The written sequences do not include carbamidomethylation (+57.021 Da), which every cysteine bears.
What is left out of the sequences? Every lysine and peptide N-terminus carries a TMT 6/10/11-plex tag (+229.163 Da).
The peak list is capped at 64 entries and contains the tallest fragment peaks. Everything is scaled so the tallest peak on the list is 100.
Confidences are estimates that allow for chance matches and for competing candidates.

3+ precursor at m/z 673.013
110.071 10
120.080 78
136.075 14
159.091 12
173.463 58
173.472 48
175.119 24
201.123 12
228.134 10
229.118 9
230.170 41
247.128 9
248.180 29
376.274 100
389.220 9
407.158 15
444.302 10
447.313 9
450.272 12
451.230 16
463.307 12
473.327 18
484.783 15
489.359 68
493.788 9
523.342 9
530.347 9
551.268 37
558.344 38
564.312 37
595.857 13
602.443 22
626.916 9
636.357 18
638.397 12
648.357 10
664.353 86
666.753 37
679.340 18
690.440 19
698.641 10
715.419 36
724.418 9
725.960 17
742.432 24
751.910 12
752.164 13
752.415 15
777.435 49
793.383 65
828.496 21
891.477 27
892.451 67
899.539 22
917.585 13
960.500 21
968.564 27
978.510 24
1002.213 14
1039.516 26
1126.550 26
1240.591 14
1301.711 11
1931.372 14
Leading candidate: AM[Dioxidation]SILNSFVNDIFER
Posterior probability: 85%
Other candidates: none close
PTMs: dioxidation on M2
Elemental formula: C86[13C]4H142N21[15N]O28S
Calculated mass: 2016.0189 Da
Share of listed intensity explained: 42%
Source protein: Histone H2B (CTHT_0048210, G0SAY2)
Residues: 72-86
Taxon: Chaetomium thermophilum
Residues the ladder does not order: A1-S3, F13-E14
Identified fragments: 120.080 (imm(F)), 175.119 (y1), 230.170 (intact tag), 451.230 (y3), 551.268 (b3), 564.312 (y4), 636.357 (a4), 664.353 (b4), 679.340 (y5), 777.435 (b5), 793.383 (y6), 891.477 (b6), 892.451 (y7), 960.500 (b7-18), 978.510 (b7), 1039.516 (y8), 1126.550 (y9), 1240.591 (y10)

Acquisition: Taxonomy: Thermochaetoides thermophila. The protease here was trypsin. Recorded with HCD fragmentation (instrument: Q Exactive Plus).